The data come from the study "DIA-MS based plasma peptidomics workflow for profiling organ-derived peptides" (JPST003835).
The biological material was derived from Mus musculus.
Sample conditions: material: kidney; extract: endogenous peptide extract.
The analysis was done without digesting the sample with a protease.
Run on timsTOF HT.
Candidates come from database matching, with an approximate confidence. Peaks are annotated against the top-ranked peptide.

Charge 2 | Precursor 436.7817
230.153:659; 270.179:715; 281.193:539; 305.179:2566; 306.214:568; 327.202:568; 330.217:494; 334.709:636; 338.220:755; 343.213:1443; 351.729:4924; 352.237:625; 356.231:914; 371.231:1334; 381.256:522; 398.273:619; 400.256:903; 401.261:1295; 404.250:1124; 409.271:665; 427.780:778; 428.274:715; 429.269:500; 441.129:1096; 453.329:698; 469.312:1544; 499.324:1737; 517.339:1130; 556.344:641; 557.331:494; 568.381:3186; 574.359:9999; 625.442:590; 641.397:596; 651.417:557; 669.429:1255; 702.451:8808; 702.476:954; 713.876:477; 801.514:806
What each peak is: {"GLV internal": 270.18, "b3-H2O": 281.19, "y3": 305.18, "b4-H2O": 338.22, "y7-NH3++": 343.21, "y7++": 351.73, "b4": 356.23, "GLVT internal": 371.23, "VKGL internal": 398.27, "y8++": 401.26, "y4": 404.25, "prec-H2O++": 427.78, "prec-NH3++": 428.27, "b5": 469.31, "y5-H2O": 499.32, "y5": 517.34, "y6-H2O": 556.34, "y6-NH3": 557.33, "b6": 568.38, "y6": 574.36, "b7-H2O": 651.42, "b7": 669.43, "y7": 702.45, "y8": 801.51}
Candidate sequences:
#1 AVKGLVTKG	99%
Modified residues: none | Calculated mass: 871.5491 Da | Error: -0.3 ppm | Bond coverage: 7 of 8 | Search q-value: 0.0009 | From protein: Transketolase (Tkt, P40142) | Protein positions: 615-623 | Precursor neutral mass: 871.549 Da | Order not fixed by the main ion series: K8-G9